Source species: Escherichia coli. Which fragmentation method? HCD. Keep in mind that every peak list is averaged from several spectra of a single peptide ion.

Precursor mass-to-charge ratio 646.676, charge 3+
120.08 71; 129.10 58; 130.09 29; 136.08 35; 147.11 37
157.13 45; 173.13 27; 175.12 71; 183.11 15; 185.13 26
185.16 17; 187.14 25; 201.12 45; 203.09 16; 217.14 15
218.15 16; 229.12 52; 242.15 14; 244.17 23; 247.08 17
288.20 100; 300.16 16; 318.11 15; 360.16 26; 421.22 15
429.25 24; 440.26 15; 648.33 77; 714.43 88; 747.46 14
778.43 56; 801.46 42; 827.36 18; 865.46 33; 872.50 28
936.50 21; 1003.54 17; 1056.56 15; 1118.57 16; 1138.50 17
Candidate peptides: {"ACLRAKIDMASPFIVM[+15.9949]R": 0.90}
Modified residues: oxidation on M16 | Explained intensity: 44% | Cleavages seen: 6 of 16 | From protein: Glutamine--tRNA ligase (glnS, P00962) | Residues: 171-187 | Stretches of unproven order: A1-K6, I7-M9, P12-I14, V15-M16
Annotation: 714.43 (y6-CH4SO); 648.33 (y11++); 120.08 (Imm-F); 175.12 (y1); 778.43 (y6); 801.46 (y7-CH4SO); 865.46 (y7); 872.50 (y8-CH4SO); 360.16 (IDM internal); 936.50 (y8); 1003.54 (y9-CH4SO); 1118.57 (y10-CH4SO); 318.11 (DMA internal); 421.22 (y3)